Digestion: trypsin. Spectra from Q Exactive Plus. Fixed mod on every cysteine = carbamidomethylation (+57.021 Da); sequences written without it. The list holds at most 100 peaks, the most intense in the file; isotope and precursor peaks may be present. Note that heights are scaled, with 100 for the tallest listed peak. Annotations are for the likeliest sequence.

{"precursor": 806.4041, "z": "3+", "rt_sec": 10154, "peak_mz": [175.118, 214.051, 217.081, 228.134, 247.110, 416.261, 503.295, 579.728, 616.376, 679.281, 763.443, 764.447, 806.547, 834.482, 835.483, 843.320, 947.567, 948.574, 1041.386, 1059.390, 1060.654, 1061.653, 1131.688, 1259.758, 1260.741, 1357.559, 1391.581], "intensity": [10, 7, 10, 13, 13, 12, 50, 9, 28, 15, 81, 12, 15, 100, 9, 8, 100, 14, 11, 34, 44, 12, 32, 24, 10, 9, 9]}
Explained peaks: y1 = 175.118, internal SE = 217.081, internal VQ = 228.134, y3 = 416.261, y4 = 503.295, y5 = 616.376, y6 = 763.443, y6 13C = 764.447, y7 = 834.482, y7 13C = 835.483, b8 = 843.320, y8 = 947.567, y8 13C = 948.574, b10-H2O = 1041.386, b10 = 1059.390, y9 = 1060.654, y9 13C = 1061.653, y10 = 1131.688, y11 = 1259.758, b13 = 1357.559
Possible identities: {"TM(ox)ADSSYASEVQAILAFLSLQR": 0.99}
PTMs: oxidation on M2
Molecular formula: C105H169N27O36S
Monoisotopic mass: 2416.1944 Da
Error: -1.6 ppm
Cleavages seen: 12 of 21
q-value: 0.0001